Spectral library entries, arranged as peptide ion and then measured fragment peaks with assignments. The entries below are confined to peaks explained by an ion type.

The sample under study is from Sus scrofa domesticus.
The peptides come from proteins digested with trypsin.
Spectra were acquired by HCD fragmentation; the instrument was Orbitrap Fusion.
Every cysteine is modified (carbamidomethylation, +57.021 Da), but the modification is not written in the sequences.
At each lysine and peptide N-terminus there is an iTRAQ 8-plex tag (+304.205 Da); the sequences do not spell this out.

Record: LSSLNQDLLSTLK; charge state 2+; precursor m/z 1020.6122
- 390.2973/14 "a(1)"
- 418.2925/73 "b(1)"
- 451.3144/100 "y(1)"
- 487.3159/15 "b(2)-18"
- 505.3254/33 "b(2)"
- 564.4008/23 "y(2)"
- 574.3484/11 "b(3)-18"
- 592.3552/21 "b(3)"
- 665.4470/12 "y(3)"
- 705.4459/14 "b(4)"
- 752.4771/23 "y(4)"
- 819.4854/17 "b(5)"
- 865.5566/10 "y(5)"
- 947.5361/11 "b(6)"
- 1062.5684/45 "b(7)"
- 1175.6595/23 "b(8)"
- 1288.7296/10 "b(9)"
Estimated probability: 0.99

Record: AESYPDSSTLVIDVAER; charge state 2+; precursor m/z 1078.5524
- 136.0759/6 "Imm-Y"
- 175.1193/38 "y(1)"
- 213.0869/6 "internal PD"
- 300.1187/5 "internal PDS"
- 348.2503/7 "a(1)"
- 358.1732/5 "y(3)-17"
- 375.1980/10 "y(3)"
- 376.2449/76 "b(1)"
- 474.2675/100 "y(4)"
- 477.2935/18 "a(2)"
- 505.2876/60 "b(2)"
- 564.3206/10 "a(3)"
- 574.3080/24 "b(3)-18"
- 589.2935/15 "y(5)"
- 592.3196/55 "b(3)"
- 702.3807/12 "y(6)"
- 727.3873/32 "a(4)"
- 737.3715/23 "b(4)-18"
- 755.3838/33 "b(4)"
- 801.4510/9 "y(7)"
- 914.5298/7 "y(8)"
- 967.4529/13 "b(6)"
- 1015.5728/6 "y(9)"
- 1069.5560/5 "precursor-18^2"
- 1102.5995/6 "y(10)"
- 1189.6434/50 "y(11)"
- 1224.5647/6 "b(9)-18"
- 1401.7195/59 "y(13)"
- 1564.7754/11 "y(14)"
- 1651.8108/17 "y(15)"
- 1780.8408/9 "y(16)"
Estimated probability: 0.99

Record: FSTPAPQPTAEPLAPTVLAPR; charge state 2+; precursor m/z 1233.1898
- 175.1189/10 "y(1)"
- 226.1187/24 "internal PQ"
- 255.1440/9 "y(2)-17"
- 272.1714/16 "y(2)"
- 343.2094/10 "y(3)"
- 394.2093/8 "internal PAPQ"
- 399.1863/17 "internal PTAE"
- 424.2812/32 "a(1)"
- 452.2756/100 "b(1)"
- 456.2928/9 "y(4)"
- 509.3032/7 "y(10)-17^2"
- 511.3144/12 "a(2)"
- 521.2983/34 "b(2)-18"
- 539.3077/49 "b(2)"
- 612.3600/25 "a(3)"
- 622.3443/56 "b(3)-18"
- 640.3550/54 "b(3)"
- 719.4073/7 "b(4)-18"
- 753.4645/40 "y(7)"
- 780.4524/24 "a(5)"
- 808.4461/59 "b(5)"
- 824.5001/16 "y(8)"
- 905.4854/8 "b(6)"
- 1005.5721/7 "a(7)"
- 1033.5502/23 "b(7)"
- 1034.6353/97 "y(10)"
- 1163.6752/15 "y(11)"
- 1335.7751/8 "y(13)"
- 1432.8121/57 "y(14)"
- 1657.9274/50 "y(16)"
- 1728.9709/7 "y(17)"
- 1826.0286/43 "y(18)"
Estimated probability: 0.99

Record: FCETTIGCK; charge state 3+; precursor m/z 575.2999
- 133.0433/32 "Imm-C(cam)"
- 218.0600/5 "internal GC"
- 290.0810/11 "internal CE"
- 306.1762/12 "y(2)^2"
- 424.2819/17 "a(1)"
- 451.3148/68 "y(1)"
- 452.2737/95 "b(1)"
- 584.3112/11 "a(2)"
- 611.3458/25 "y(2)"
- 612.3062/35 "b(2)"
- 668.3661/100 "y(3)"
- 713.3552/14 "a(3)"
- 741.3493/45 "b(3)"
- 781.4501/14 "y(4)"
- 814.4048/5 "a(4)"
- 824.3875/27 "b(4)-18"
- 842.3963/18 "b(4)"
- 915.4523/8 "a(5)"
- 925.4345/41 "b(5)-18"
- 943.4460/19 "b(5)"
Estimated probability: 0.99

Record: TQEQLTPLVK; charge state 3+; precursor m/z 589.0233
- 305.2078/32 "whole tag"
- 380.7626/15 "y(4)^2"
- 406.2561/27 "b(1)"
- 451.3137/100 "y(1)"
- 534.3153/46 "b(2)"
- 550.3831/61 "y(2)"
- 635.3646/12 "a(3)"
- 663.3569/43 "b(3)"
- 663.4702/17 "y(3)"
- 760.5200/59 "y(4)"
- 763.4227/11 "a(4)"
- 791.4165/81 "b(4)"
- 904.5014/23 "b(5)"
- 987.5386/13 "b(6)-18"
Estimated probability: 0.99

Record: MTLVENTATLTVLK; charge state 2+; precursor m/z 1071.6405
- 436.2494/37 "b(1)"
- 451.3139/100 "y(1)"
- 519.2900/18 "b(2)-18"
- 537.2982/23 "b(2)"
- 564.4008/30 "y(2)"
- 632.3730/11 "b(3)-18"
- 650.3803/27 "b(3)"
- 749.4510/22 "b(4)"
- 878.4982/15 "b(5)"
- 992.5333/11 "b(6)"
- 1093.5656/14 "b(7)"
- 1164.6251/13 "b(8)"
- 1265.6740/10 "b(9)"
Estimated probability: 0.99